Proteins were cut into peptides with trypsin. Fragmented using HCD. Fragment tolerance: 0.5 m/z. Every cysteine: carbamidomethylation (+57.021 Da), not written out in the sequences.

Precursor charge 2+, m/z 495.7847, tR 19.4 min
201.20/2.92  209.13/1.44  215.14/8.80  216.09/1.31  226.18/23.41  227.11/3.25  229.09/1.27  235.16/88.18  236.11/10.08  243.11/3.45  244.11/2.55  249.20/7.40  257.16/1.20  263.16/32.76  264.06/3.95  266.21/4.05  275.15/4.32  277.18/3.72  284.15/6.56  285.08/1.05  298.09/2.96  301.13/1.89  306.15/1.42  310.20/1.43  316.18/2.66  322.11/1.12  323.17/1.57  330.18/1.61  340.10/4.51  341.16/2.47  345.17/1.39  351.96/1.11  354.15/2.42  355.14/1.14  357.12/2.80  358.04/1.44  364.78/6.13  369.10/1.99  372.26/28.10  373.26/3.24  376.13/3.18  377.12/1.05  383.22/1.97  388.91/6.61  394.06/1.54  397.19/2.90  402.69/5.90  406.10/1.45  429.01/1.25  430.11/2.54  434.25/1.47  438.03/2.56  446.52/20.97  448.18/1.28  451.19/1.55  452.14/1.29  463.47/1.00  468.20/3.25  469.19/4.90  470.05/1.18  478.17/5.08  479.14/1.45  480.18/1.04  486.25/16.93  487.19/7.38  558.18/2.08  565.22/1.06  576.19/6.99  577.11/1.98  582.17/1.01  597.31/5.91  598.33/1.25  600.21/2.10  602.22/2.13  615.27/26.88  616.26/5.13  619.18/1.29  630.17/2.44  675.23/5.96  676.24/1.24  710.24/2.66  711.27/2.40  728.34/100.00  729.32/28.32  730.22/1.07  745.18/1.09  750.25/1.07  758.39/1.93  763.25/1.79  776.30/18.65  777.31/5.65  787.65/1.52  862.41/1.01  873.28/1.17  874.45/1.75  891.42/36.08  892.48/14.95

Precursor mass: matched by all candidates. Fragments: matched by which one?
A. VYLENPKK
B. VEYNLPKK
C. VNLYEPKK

A.

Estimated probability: 99%
Peak assignments: 728.34: y6, 235.16: a2, 891.42: y7, 263.16: b2, 729.32: y6+i, 372.26: y3, 615.27: y5, 446.52: y7(2+), 486.25: y4, 892.48: y7+i, 597.31: y5-H2O, 616.26: y5+i, 469.19: y4-NH3, 275.15: y2, 468.20: y4-H2O, 373.26: y3+i, 376.13: b3, 354.15: y3-H2O, 602.22: b5-NH3, 598.33: y5-H2O+i, 470.05: y4-NH3+i, 377.12: b3+i